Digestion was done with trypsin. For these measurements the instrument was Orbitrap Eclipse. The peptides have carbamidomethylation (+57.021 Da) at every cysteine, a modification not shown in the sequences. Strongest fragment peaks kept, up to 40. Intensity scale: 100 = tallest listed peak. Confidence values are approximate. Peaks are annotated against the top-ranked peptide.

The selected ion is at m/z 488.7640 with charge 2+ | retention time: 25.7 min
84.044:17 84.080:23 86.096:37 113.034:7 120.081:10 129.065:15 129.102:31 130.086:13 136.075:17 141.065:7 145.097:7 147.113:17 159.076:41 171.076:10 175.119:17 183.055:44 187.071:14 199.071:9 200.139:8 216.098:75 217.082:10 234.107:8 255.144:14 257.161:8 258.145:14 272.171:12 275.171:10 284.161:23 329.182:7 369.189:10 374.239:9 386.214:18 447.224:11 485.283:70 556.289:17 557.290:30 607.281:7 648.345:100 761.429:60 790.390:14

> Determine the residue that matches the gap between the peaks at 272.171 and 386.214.
Gap 114.043: asparagine (N), residue mass 114.043.

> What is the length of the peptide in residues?
Peptide length = 8 residues.

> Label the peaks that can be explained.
{"175.12": "y_1 +R", "272.17": "y_2 +P", "386.21": "y_3 +N", "485.28": "y_4 +V", "648.35": "y_5 +Y", "761.43": "y_6 +I", "216.10": "b_2 +TN", "329.18": "b_3 +I", "255.14": "y_2-NH3", "369.19": "y_3-NH3", "199.07": "b_2-NH3", "86.10": "imm. L/I", "136.08": "imm. Y"}

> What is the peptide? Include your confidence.
TNIYVNPR [99%]

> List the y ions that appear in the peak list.
y1, y2, y3, y4, y5 and y6.

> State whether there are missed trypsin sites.
Missed cleavages: none.